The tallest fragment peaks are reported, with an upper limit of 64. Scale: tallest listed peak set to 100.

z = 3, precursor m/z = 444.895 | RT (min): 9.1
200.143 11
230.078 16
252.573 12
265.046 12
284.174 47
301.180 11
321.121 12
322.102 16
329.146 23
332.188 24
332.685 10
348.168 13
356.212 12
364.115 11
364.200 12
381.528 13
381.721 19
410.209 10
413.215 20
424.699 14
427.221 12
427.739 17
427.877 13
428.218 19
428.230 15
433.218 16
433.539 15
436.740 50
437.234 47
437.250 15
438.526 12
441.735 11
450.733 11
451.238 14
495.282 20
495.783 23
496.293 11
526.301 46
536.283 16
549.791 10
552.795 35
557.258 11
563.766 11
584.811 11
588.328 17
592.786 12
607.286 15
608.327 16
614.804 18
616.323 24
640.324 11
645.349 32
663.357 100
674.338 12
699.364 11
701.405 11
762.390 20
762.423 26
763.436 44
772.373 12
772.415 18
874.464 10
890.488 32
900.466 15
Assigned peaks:
y2	284.174
y3	413.215
y4	526.301
y5	663.357
y5 2+	332.188
y6	762.423
y6 2+	381.721
y7	890.488
y8 2+	495.282
y9 2+	552.795
y5-H2O	645.349
y7-H2O 2+	436.740
y7-NH3 2+	437.234
internal-ND	230.078
internal-NDV	329.146
y8 2+ M+1	495.783
Proposed peptide: NNDVQVHIEHK
Confidence: high, 99%
Competing matches: none found
Chemical formula: C56H89N19O19 | Explained intensity: 45% | Bonds covered: 8 of 10 | Residues the ladder does not order: H10-K11

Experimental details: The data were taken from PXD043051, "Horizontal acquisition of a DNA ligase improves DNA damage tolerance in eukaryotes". The biological source of the sample is Adineta vaga. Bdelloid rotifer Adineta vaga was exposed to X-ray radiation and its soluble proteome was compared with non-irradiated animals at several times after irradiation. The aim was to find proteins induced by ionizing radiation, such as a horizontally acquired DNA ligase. Sample conditions: material: whole animal soluble protein extract. Proteins were cut into peptides with trypsin. Run on timsTOF Pro.